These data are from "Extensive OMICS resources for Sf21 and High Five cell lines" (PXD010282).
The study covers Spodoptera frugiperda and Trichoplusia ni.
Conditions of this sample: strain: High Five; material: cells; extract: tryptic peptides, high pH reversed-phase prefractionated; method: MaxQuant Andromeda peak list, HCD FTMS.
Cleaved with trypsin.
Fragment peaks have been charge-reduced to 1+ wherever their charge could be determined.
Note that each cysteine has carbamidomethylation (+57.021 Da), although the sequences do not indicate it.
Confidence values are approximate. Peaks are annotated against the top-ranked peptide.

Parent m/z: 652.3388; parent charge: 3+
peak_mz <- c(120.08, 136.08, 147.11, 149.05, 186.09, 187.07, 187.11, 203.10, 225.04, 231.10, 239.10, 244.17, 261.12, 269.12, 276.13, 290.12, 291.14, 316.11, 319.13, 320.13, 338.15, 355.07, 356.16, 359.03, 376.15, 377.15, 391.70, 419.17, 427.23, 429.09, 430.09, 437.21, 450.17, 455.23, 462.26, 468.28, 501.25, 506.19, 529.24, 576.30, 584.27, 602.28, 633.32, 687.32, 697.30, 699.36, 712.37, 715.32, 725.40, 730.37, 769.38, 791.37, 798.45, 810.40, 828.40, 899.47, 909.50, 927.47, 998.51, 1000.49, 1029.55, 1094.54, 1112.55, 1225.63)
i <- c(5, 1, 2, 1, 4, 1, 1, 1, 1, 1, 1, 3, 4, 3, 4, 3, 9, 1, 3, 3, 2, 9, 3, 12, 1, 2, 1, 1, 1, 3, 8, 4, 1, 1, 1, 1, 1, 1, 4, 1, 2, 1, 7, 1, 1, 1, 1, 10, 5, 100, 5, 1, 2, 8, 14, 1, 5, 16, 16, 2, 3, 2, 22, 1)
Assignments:
136.08 → immonium Y
147.11 → y1
186.09 → internal AN
187.11 → internal SV
269.12 → internal PGN
356.16 → internal PGNS
455.23 → internal PGNSV
462.26 → y4
501.25 → a4
529.24 → b4
576.30 → y5
633.32 → y6
687.32 → a5
697.30 → b5-H2O
712.37 → y7-H2O
715.32 → b5
730.37 → y7
810.40 → b6-H2O
828.40 → b6
927.47 → b7
998.51 → b8
1094.54 → b9-H2O
1112.55 → b9
1225.63 → b10
Rank 1: EYVHWLVANIPGNSVEK
Certainty: confident, 99%
Alternative assignments: none found
Modifications: none
Calculated mass: 1953.9949 Da
Matched intensity: 65%
Bond coverage: 11 of 16
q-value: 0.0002
Protein: Large ribosomal subunit protein mL38 (LOC113497271, A0A7E5VW88)
Residues: 196-212
Protein's organism: Trichoplusia ni
Neutral mass: 1953.995 Da
Residues whose order the peaks leave open: E1-H4, S14-E16